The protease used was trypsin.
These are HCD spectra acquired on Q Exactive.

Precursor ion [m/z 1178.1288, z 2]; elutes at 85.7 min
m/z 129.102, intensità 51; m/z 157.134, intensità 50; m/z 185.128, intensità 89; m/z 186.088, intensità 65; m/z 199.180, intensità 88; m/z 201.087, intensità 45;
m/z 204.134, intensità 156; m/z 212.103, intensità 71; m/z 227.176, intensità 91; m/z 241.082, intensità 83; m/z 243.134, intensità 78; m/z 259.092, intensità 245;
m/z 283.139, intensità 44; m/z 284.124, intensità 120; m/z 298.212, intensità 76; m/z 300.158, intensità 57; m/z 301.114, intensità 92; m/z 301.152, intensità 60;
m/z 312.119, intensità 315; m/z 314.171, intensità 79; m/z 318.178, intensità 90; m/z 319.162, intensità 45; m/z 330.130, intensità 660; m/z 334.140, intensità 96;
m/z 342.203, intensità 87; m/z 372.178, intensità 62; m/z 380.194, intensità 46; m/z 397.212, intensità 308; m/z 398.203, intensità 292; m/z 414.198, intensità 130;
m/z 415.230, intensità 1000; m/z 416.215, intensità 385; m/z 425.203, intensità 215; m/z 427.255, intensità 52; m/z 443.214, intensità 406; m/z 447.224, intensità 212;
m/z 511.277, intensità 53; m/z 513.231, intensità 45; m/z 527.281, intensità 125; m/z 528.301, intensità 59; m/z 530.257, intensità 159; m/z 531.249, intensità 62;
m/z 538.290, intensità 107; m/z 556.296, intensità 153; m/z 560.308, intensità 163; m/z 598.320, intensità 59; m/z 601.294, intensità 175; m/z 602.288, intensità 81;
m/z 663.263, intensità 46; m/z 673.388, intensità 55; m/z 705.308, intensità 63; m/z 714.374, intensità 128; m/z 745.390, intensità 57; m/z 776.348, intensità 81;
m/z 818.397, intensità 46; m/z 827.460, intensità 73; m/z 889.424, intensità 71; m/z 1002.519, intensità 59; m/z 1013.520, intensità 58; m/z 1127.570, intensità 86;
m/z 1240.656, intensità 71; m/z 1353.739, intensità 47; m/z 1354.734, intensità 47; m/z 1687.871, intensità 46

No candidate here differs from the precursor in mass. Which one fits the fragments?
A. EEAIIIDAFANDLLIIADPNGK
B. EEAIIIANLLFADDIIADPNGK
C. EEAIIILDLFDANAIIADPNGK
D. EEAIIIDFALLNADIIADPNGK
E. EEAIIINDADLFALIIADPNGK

EEAIIIDFALLNADIIADPNGK, candidate D. Matched fragment ions of the b and y series: 13 for A, 11 for B, 11 for C, 16 for D and 11 for E.

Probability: 99%
Peak labels:
y4	415.230
b3	330.130
b4	443.214
b3-H2O	312.119
y4-NH3	398.203
b2	259.092
b4-H2O	425.203
internal IDFA	447.224
y6	601.294
y5	530.257
y2	204.134
b5	556.296
internal LNAD	414.198
y7	714.374
internal ADP	284.124
b5-H2O	538.290
internal DFA	334.140
internal NAD	301.114
internal II	227.176
y3	318.178
internal AI	185.128
internal II-CO	199.180
internal IID	342.203
y11	1127.570
b2-H2O	241.082
internal EAI	314.171
internal AII	298.212
y8	827.460
y12	1240.656
internal PN	212.103
internal NA	186.088
y3-NH3	301.152
a5	528.301
b9	1002.519
y10	1013.520
internal ADI	300.158
internal EAII	427.255
y1-H2O	129.102
internal AI-CO	157.134
y13 isotope	1354.734
y13	1353.739
internal EA	201.087
y5-NH3	513.231